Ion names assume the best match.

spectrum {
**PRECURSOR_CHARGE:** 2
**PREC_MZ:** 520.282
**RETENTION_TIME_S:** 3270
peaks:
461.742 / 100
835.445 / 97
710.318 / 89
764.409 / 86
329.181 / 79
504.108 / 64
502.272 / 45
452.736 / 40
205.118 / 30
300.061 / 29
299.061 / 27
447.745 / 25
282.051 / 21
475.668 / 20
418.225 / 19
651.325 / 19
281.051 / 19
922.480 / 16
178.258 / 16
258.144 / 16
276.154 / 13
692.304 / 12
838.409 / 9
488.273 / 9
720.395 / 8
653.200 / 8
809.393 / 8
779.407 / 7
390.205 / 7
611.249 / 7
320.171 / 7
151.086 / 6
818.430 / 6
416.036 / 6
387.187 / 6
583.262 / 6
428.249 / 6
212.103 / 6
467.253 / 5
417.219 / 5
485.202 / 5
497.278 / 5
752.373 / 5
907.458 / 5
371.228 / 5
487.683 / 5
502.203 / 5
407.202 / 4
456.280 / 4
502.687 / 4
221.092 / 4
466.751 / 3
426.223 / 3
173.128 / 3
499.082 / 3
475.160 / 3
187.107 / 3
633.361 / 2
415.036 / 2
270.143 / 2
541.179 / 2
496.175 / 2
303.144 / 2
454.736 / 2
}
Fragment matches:
y2-H2O	187.107
y2	205.118
y3-H2O	258.144
y3	276.154
b2-NH3	303.144
b2	320.171
y4-H2O	371.228
b3	407.202
b7++	418.225
b8-H2O++	452.736
b8++	461.742
y6	633.361
b5	651.325
y7	720.395
b6	764.409
b7	835.445
b8	922.480
Proposed peptide: YRSPFIASV
Match probability: 99%
Alternatives: none
Modifications: none; Monoisotopic mass: 1038.5498 Da; Backbone bonds with an ion: 6 of 8; Protein's organism: Homo sapiens
Looks chimeric with: FM[Oxidation]TTNVPNV/2 at m/z 519.75, with y3 329.181, y4 428.249, b5 611.249, b6 710.318

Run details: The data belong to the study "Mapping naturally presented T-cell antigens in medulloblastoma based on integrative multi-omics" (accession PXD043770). The sample was obtained from Homo sapiens. Recorded for this sample: material: brain tumor tissue; clinical group: medulloblastoma; extract: HLA class I immunoprecipitation (W6/32). The analysis was done without digesting the sample with a protease. MS instrument: Orbitrap Fusion Lumos | fragmentation: CID.